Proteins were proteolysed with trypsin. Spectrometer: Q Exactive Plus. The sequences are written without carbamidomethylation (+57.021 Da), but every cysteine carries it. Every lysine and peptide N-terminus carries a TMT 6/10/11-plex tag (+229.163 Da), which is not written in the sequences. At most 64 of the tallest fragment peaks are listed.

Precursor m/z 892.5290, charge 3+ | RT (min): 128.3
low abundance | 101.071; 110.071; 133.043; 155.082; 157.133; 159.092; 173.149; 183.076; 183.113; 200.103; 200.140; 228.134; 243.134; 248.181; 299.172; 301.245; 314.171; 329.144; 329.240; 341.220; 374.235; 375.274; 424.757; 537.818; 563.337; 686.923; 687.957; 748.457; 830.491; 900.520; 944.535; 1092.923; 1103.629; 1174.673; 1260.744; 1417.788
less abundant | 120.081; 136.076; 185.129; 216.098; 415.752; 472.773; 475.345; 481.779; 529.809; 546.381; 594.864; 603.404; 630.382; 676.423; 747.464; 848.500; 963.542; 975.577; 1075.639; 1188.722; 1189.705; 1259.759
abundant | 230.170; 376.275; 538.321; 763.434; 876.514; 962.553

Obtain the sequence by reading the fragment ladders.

The precursor m/z of 892.5290 at charge 3+ translates to a neutral mass of 2674.565 Da.

Starting from water plus a proton (19.018), the y series reads from the C-terminus:
y1 376.275: +357.257 = K(+229.16)
y2 475.345: +99.070 = V
y3 546.381: +71.036 = A
y4 603.404: +57.023 = G
y5 763.434: +160.030 = C(+57.02)
y6 876.514: +113.080 = L/I
y7 975.577: +99.063 = V
y8 1103.629: +128.052 = Q
y9 1174.673: +71.044 = A
Beyond the last y ion, up to the whole peptide (MH+): 1500.90 = an unassigned stretch

With a proton (1.007) as the starting point, the b ladder from the N-terminus reads:
b1 329.240: +328.233 = V with the terminal +229.16
b3 563.337: +234.097 = perhaps A + Y, or F + S, or H + P (order unknown)
b4 676.423: +113.086 = L/I
b5 747.464: +71.041 = A
b6 848.500: +101.036 = T
b7 962.553: +114.053 = N
b8 1075.639: +113.086 = L/I
b9 1188.722: +113.083 = L/I
b10 1259.759: +71.037 = A

From b 1259.759, y 1174.673 and the neutral mass: 242.15 = an unassigned stretch

Together the steps give V[234.097]LATNLLA[242.15]AQVLCGAVK, with each open stretch written as its mass. Any L could be I.

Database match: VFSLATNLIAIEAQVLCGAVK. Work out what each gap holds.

FS weighs 234.100, for the gap of 234.097.
IE weighs 242.127, for the gap of 242.15.
Its calculated mass is 2674.550 Da, and the precursor gives 2674.565.

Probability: 0.90
Marked peaks:
ion	m/z
y1	376.275
y6	876.514
intact tag	230.170
y5	763.434
b7	962.553
y4	603.404
y2	475.345
b8	1075.639
b5	747.464
Imm-F	120.081
b10	1259.759
b4	676.423
b9	1188.722
y7	975.577
internal LA	185.129
internal TN	216.098
y3	546.381
b6	848.500
y9	1174.673
internal NL	228.134
internal LA-CO	157.133
internal AQ	200.103
y8	1103.629
internal NL-CO	200.140
internal AIE	314.171
internal IE	243.134
b3	563.337
b7-H2O	944.535
Imm-C(cam)	133.043
Imm-Q	101.071
a1	301.245
internal EAQ	329.144
internal AQV	299.172
b6-H2O	830.491
b1	329.240
internal NLI	341.220